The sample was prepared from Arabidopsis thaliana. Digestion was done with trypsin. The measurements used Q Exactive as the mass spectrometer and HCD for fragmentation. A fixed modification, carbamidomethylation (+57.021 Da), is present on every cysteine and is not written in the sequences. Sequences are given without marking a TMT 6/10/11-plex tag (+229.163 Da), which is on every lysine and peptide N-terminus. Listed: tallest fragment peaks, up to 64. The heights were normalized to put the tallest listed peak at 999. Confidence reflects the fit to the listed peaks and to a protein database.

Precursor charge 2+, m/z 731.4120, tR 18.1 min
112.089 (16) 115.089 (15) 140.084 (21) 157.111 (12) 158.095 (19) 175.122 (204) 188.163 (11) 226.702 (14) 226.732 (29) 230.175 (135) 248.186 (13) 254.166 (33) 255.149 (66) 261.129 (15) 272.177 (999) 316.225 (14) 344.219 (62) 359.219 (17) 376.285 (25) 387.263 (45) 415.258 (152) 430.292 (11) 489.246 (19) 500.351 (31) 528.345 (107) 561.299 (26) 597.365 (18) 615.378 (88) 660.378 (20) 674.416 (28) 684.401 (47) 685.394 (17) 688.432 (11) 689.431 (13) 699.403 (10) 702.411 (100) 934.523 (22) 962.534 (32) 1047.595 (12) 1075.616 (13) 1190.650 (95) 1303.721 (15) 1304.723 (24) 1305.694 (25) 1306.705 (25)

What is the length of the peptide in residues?
Peptide length = 11 residues.

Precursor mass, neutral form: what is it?
First m/z − 1.00728, then × 2: 1460.809 Da.

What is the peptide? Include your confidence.
1. NAISSPYIDPR (prob. 0.99)

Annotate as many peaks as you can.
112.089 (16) [immonium R-NH3] 115.089 (15) [?] 140.084 (21) [?] 157.111 (12) [y1-H2O] 158.095 (19) [y1-NH3] 175.122 (204) [y1] 188.163 (11) [?] 226.702 (14) [?] 226.732 (29) [?] 230.175 (135) [cleaved tag] 248.186 (13) [?] 254.166 (33) [y2-H2O] 255.149 (66) [y2-NH3] 261.129 (15) [int(PY)] 272.177 (999) [y2] 316.225 (14) [a1] 344.219 (62) [b1] 359.219 (17) [?] 376.285 (25) [?] 387.263 (45) [a2] 415.258 (152) [b2] 430.292 (11) [?] 489.246 (19) [int(PYID)] 500.351 (31) [a3] 528.345 (107) [b3] 561.299 (26) [?] 597.365 (18) [b4-H2O] 615.378 (88) [b4] 660.378 (20) [?] 674.416 (28) [a5] 684.401 (47) [b5-H2O] 685.394 (17) [b5-H2O isotope] 688.432 (11) [?] 689.431 (13) [?] 699.403 (10) [?] 702.411 (100) [b5] 934.523 (22) [?] 962.534 (32) [b7] 1047.595 (12) [?] 1075.616 (13) [b8] 1190.650 (95) [b9] 1303.721 (15) [?] 1304.723 (24) [?] 1305.694 (25) [?] 1306.705 (25) [?]